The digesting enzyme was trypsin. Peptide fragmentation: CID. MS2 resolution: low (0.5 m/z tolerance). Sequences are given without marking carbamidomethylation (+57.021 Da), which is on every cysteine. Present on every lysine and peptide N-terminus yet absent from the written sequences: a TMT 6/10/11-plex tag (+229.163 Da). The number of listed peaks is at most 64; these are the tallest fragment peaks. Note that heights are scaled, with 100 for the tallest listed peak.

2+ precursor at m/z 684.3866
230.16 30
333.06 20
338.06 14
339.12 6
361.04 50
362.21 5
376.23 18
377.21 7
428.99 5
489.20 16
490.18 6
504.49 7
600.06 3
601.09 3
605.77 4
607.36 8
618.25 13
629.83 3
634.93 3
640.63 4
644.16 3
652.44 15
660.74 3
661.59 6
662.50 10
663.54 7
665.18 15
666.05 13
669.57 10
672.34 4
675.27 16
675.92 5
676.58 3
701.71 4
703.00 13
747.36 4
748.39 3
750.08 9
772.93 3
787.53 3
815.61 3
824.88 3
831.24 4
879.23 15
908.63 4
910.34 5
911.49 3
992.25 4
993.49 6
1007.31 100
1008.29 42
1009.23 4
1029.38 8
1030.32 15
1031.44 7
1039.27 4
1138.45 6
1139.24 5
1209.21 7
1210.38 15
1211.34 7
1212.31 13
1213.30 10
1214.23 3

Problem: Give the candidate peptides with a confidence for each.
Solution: MPYEEIK, 0.98

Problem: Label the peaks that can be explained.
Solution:
ion	m/z
y1	376.23
y2	489.20
y3	618.25
y4	747.36
y5	910.34
y6	1007.31
b1	361.04
b4	750.08
b5	879.23
b6	992.25
a1	333.06
p-18^2	675.27
b1+i	362.21
y2+i	490.18
y5+i	911.49
y6+i	1008.29

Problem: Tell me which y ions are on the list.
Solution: y1, y2, y3, y4, y5 and y6.